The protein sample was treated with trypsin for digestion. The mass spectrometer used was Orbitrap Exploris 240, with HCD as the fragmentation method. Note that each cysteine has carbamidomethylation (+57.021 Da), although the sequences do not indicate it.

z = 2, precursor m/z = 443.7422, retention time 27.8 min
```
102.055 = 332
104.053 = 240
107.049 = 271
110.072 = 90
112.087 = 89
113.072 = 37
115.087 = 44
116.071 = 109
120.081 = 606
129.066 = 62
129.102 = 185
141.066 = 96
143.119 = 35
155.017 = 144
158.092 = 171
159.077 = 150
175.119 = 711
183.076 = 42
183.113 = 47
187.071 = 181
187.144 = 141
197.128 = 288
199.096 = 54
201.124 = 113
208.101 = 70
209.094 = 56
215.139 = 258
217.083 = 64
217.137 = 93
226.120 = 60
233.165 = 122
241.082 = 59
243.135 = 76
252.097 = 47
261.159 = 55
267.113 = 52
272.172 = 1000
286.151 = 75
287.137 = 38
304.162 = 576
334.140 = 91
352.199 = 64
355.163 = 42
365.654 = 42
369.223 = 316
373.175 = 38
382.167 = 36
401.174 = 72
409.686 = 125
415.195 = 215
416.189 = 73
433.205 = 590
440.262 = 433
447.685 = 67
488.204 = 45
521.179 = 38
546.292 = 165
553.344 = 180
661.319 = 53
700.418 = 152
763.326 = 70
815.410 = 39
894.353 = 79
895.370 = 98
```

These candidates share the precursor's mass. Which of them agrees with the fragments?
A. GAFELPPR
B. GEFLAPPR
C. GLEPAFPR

Chosen: B (GEFLAPPR). Matched b and y ions per candidate: 4 for A, 8 for B and 2 for C.

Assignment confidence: very strong
Fragment ions: E immonium at 102.06 | R-NH3 immonium at 112.09 | F immonium at 120.08 | y1-NH3 at 158.09 | a2 at 159.08 | y1 at 175.12 | b2 at 187.07 | internal FL-CO at 233.17 | internal FL at 261.16 | y2 at 272.17 | b3 at 334.14 | y3-NH3 at 352.20 | y3 at 369.22 | y4 at 440.26 | y5 at 553.34 | y6 at 700.42